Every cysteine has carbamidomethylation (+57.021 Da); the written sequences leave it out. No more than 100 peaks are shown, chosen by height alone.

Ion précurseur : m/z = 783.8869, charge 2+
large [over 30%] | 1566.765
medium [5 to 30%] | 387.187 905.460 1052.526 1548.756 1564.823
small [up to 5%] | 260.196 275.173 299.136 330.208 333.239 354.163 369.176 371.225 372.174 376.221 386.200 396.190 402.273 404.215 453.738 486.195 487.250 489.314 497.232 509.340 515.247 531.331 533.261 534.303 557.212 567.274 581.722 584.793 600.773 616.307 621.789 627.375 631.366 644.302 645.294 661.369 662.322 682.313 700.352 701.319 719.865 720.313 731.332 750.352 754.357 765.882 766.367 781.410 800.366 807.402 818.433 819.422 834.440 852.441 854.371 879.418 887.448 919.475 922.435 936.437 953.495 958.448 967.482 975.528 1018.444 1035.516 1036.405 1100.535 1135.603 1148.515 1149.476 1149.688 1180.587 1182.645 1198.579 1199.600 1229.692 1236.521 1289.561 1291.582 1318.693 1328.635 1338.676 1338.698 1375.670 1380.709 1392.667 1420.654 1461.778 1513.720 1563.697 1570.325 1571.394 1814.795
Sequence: EGK(+72.02)QFSSAEEAALK
Confidence in the match: 40%
Neutral mass: 1565.759 Da
Annotated peaks:
260.20: y2+
369.18: b3-H2O+
387.19: b3+
402.27: y4+
487.25: a4+
497.23: b4-H2O+
515.25: b4+
644.30: b5-H2O+
645.29: b5-NH3+
662.32: b5+
731.33: b6-H2O+
818.43: y8+
887.45: y9-H2O+
905.46: y9+
1018.44: b9-H2O+
1035.52: y10-NH3+
1052.53: y10+
1180.59: y11+
1236.52: b11+
1289.56: b12-H2O+
1380.71: y12+
1392.67: a13+
1420.65: b13+
1566.77: prec+

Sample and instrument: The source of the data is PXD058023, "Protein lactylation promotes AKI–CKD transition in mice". Sampled organism(s): Mus musculus. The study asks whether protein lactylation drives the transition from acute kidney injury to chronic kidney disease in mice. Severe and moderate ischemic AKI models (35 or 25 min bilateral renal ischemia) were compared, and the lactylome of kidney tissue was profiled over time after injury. Experimental condition: material: kidney. The digest was prepared with trypsin. The mass spectrometer used for acquisition was timsTOF Pro. Processing: isotope clusters collapsed and converted to charge 1; other peaks left as measured.